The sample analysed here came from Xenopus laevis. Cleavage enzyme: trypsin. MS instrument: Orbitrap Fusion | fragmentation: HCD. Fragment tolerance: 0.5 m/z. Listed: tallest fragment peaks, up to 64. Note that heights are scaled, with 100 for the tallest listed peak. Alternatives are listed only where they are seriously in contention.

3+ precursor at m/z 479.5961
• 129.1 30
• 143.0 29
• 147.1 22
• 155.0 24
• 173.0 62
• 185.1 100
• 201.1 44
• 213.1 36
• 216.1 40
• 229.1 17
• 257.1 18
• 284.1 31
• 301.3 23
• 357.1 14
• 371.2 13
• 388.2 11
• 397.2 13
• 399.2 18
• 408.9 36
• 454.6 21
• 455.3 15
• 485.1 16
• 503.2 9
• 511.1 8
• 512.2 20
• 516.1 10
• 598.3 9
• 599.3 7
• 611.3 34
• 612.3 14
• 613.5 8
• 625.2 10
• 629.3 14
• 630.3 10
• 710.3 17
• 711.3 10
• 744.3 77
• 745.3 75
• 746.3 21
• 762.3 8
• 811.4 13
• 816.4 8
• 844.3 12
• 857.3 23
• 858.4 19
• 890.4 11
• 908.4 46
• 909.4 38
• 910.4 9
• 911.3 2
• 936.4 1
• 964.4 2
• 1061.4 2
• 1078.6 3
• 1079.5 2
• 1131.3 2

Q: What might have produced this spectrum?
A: AESAGIPTVVLDHK, confident, 99%

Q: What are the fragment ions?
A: 173.0 = a2; 908.4 = y8; 201.1 = b2; 611.3 = y5; 284.1 = y2; 129.1 = y1-H2O; 147.1 = y1; 512.2 = y4; 399.2 = y3; 710.3 = y6; 612.3 = y5 13C; 811.4 = y7; 397.2 = y7-H2O++; 711.3 = y6 13C; 1078.6 = y10; 1079.5 = y10 13C